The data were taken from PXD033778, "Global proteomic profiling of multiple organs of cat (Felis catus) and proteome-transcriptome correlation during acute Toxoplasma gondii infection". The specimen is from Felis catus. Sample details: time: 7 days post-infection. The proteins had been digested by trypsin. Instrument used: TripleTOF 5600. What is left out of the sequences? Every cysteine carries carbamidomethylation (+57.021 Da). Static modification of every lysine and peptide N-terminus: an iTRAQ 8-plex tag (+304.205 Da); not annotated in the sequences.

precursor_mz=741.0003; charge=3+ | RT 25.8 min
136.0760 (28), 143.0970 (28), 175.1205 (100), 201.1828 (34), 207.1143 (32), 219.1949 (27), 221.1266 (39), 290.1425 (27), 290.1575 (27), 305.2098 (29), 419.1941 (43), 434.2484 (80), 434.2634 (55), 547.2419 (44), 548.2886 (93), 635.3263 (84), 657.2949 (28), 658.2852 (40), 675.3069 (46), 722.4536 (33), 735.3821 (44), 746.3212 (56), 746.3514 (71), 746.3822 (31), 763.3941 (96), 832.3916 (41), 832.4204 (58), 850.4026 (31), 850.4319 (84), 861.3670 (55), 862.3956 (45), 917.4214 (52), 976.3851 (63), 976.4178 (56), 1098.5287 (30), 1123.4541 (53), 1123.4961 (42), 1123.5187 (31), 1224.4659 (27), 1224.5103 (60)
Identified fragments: 175.1205 y1 | 290.1425 y2 | 419.1941 y3 | 547.2419 y4 | 675.3069 y5 | 746.3514 y6 | 861.3670 y7 | 976.3851 y8 | 1123.4541 y9 | 1224.5103 y10 | 434.2484 b1 | 548.2886 b2 | 635.3263 b3 | 763.3941 b4 | 850.4319 b5 | 1098.5287 b7 | 657.2949 y5-H2O | 658.2852 y5-NH3 | 832.4204 b5-H2O | 305.2098 tag ion
Best candidate: ENSQSFTFDDAQQEDR
ID confidence: very high
Modifications: only the fixed ones | Formula: C85[13C]7H137N26[15N]O37 | Precursor mass error: -3.7 ppm | Intensity explained: 61% | Protein: Synembryn (RIC8A, A0ABI7W4X4) | Location: 106-121 | Taxon: Felis catus | Observed mass: 2219.979 Da